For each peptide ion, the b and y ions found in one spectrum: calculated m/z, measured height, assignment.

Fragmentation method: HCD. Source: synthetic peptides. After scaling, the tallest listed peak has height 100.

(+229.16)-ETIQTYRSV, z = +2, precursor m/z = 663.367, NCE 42
  mz=118.09 int=8 "y1"
  mz=205.12 int=25 "y2"
  mz=359.21 int=77 "b1"
  mz=361.22 int=15 "y3"
  mz=460.26 int=100 "b2"
  mz=524.28 int=14 "y4"
  mz=561.31 int=22 "b7++"
  mz=573.34 int=95 "b3"
  mz=604.83 int=9 "b8++"
  mz=625.33 int=15 "y5"
  mz=701.40 int=81 "b4"
  mz=753.39 int=17 "y6"
  mz=802.45 int=45 "b5"
  mz=866.47 int=10 "y7"
  mz=965.51 int=11 "b6"
  mz=967.52 int=32 "y8"

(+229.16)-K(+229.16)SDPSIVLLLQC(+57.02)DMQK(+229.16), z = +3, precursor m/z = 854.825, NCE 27
  mz=376.28 int=16 "y1"
  mz=395.25 int=46 "b3++"
  mz=455.72 int=2 "y5++"
  mz=487.29 int=3 "b5++"
  mz=504.33 int=12 "y2"
  mz=519.75 int=7 "y6++"
  mz=543.83 int=13 "b6++"
  mz=576.29 int=5 "y7++"
  mz=593.37 int=41 "b7++"
  mz=632.83 int=3 "y8++"
  mz=635.37 int=11 "y3"
  mz=649.91 int=94 "b8++"
  mz=689.38 int=2 "y9++"
  mz=706.45 int=100 "b9++"
  mz=750.40 int=15 "y4"
  mz=762.99 int=44 "b10++"
  mz=789.49 int=7 "b3"
  mz=827.02 int=30 "b11++"
  mz=907.04 int=6 "b12++"
  mz=910.43 int=34 "y5"
  mz=964.55 int=11 "b13++"
  mz=1030.07 int=5 "b14++"
  mz=1038.49 int=28 "y6"
  mz=1086.66 int=3 "b6"
  mz=1094.10 int=6 "b15++"
  mz=1151.58 int=19 "y7"
  mz=1185.72 int=3 "b7"
  mz=1264.66 int=7 "y8"
  mz=1298.81 int=4 "b8"
  mz=1377.74 int=3 "y9"
  mz=1411.89 int=3 "b9"
  mz=1476.81 int=1 "y10"
  mz=1524.98 int=2 "b10"
  mz=1773.98 int=2 "y13"

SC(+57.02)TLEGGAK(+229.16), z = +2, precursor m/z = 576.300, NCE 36
  mz=248.07 int=21 "b2"
  mz=349.12 int=16 "b3"
  mz=376.28 int=28 "y1"
  mz=447.31 int=17 "y2"
  mz=504.33 int=22 "y3"
  mz=561.36 int=100 "y4"
  mz=690.40 int=64 "y5"
  mz=803.48 int=21 "y6"
  mz=904.53 int=21 "y7"

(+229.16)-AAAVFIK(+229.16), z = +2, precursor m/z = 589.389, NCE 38
  mz=301.21 int=70 "b1"
  mz=372.24 int=58 "b2"
  mz=376.28 int=94 "y1"
  mz=443.28 int=100 "b3"
  mz=489.36 int=51 "y2"
  mz=542.35 int=95 "b4"
  mz=636.43 int=84 "y3"
  mz=689.42 int=73 "b5"
  mz=735.50 int=36 "y4"
  mz=802.50 int=30 "b6"
  mz=806.53 int=31 "y5"
  mz=877.57 int=41 "y6"

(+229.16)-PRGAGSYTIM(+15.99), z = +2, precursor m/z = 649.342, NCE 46
  mz=166.05 int=100 "y1"
  mz=279.14 int=14 "y2"
  mz=334.71 int=5 "b5++"
  mz=378.22 int=25 "b6++"
  mz=459.75 int=16 "b7++"
  mz=483.32 int=13 "b2"
  mz=510.28 int=7 "b8++"
  mz=540.35 int=2 "b3"
  mz=611.38 int=4 "b4"
  mz=668.40 int=11 "b5"
  mz=755.44 int=39 "b6"
  mz=918.50 int=24 "b7"
  mz=1019.55 int=8 "b8"

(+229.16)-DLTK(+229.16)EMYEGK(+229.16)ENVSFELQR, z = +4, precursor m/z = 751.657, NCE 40
  mz=175.12 int=100 "y1"
  mz=303.18 int=13 "y2"
  mz=345.20 int=80 "b1"
  mz=390.21 int=1 "y6++"
  mz=416.26 int=35 "y3"
  mz=458.28 int=17 "b2"
  mz=458.80 int=11 "b4++"
  mz=523.32 int=34 "b5++"
  mz=545.30 int=8 "y4"
  mz=559.33 int=12 "b3"
  mz=588.84 int=16 "b6++"
  mz=628.36 int=2 "b10+++"
  mz=670.37 int=8 "b7++"
  mz=671.37 int=7 "b11+++"
  mz=692.37 int=7 "y5"
  mz=709.39 int=10 "b12+++"
  mz=734.89 int=7 "b8++"
  mz=739.91 int=1 "y10++"
  mz=742.41 int=5 "b13+++"
  mz=763.40 int=4 "b9++"
  mz=768.42 int=8 "y11++"
  mz=771.42 int=5 "b14+++"
  mz=779.40 int=18 "y6"
  mz=832.94 int=2 "y12++"
  mz=849.45 int=2 "y17+++"
  mz=878.47 int=7 "y7"
  mz=887.14 int=2 "y18+++"
  mz=914.48 int=4 "y13++"
  mz=943.84 int=3 "b18+++"
  mz=980.00 int=2 "y14++"
  mz=992.52 int=10 "y8"
  mz=1063.57 int=2 "b12++"
  mz=1121.56 int=8 "y9"
  mz=1156.62 int=2 "b14++"
  mz=1176.67 int=2 "b6"

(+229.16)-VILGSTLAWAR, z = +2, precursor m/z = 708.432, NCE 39
  mz=175.12 int=46 "y1"
  mz=246.16 int=7 "y2"
  mz=329.24 int=100 "b1"
  mz=432.24 int=4 "y3"
  mz=442.32 int=60 "b2"
  mz=503.27 int=6 "y4"
  mz=555.41 int=21 "b3"
  mz=612.43 int=9 "b4"
  mz=699.46 int=15 "b5"
  mz=717.40 int=4 "y6"
  mz=800.51 int=26 "b6"
  mz=804.44 int=6 "y7"
  mz=861.46 int=36 "y8"
  mz=913.59 int=17 "b7"
  mz=974.54 int=39 "y9"
  mz=984.63 int=38 "b8"
  mz=1087.63 int=60 "y10"